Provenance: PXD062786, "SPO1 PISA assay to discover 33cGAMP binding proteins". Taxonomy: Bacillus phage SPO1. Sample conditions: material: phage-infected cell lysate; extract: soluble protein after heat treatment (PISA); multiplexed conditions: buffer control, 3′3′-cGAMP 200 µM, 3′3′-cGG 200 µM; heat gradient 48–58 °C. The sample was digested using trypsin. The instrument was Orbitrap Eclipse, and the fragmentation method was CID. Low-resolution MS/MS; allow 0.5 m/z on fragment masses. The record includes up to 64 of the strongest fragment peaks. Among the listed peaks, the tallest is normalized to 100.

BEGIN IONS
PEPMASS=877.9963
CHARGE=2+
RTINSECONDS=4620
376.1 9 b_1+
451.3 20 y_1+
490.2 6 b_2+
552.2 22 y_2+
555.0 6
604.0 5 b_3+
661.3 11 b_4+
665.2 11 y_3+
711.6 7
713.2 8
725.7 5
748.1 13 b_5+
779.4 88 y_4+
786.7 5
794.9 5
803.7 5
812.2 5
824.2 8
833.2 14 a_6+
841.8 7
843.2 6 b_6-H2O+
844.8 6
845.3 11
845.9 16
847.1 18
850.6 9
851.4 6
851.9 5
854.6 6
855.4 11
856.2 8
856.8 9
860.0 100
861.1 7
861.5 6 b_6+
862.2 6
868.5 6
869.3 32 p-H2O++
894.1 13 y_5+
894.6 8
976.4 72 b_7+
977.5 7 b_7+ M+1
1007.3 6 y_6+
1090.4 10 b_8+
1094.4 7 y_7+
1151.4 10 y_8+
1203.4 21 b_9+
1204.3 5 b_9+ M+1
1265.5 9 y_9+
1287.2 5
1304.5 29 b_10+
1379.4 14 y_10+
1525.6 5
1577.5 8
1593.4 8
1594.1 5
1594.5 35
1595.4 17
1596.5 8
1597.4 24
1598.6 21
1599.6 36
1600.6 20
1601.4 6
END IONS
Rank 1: (+304.21)-ANNGSIDNLTK(+304.21)
Confidence in the match: 99%
Competing matches: none
Modifications: a TMTpro tag on the N-terminus and a TMTpro tag on K11; Elemental formula: C62[13C]14H129N17[15N]4O25; Share of listed intensity explained: 48%; Backbone bonds with an ion: 10 of 10; Residues the ladder does not order: none